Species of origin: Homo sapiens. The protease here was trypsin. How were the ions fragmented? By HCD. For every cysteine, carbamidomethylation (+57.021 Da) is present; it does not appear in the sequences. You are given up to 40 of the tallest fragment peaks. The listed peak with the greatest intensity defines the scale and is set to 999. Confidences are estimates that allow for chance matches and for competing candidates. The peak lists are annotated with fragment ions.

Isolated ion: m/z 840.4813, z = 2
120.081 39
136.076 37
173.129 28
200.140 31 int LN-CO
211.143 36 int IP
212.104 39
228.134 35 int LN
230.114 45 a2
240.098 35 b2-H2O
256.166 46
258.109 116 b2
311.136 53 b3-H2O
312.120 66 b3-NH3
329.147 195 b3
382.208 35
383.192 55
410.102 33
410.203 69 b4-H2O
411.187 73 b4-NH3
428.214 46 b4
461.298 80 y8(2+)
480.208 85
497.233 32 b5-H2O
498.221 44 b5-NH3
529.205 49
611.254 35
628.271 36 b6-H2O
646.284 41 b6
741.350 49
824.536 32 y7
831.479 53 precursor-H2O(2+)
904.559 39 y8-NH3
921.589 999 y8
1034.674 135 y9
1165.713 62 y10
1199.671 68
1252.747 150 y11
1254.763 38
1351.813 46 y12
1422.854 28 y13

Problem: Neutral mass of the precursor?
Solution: With 1.00728 as the proton mass, (m/z − 1.00728) × 2 = 1678.948 Da.

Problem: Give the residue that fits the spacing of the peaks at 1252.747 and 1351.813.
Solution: Peak-to-peak difference 99.066; matches valine (V), residue mass 99.068.

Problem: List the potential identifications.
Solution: QEAVSMIPPLLLNVR [firm]

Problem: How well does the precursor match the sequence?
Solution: Using the theoretical m/z of 840.4793, one obtains an error of +2.4 ppm.

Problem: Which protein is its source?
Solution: RNA cytosine C(5)-methyltransferase NSUN2 (NSUN2, Q08J23), residues 161 to 175.

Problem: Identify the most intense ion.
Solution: mz=921.589; ion=y8; description=the last 8 residues (PPLLLNVR), charge 1+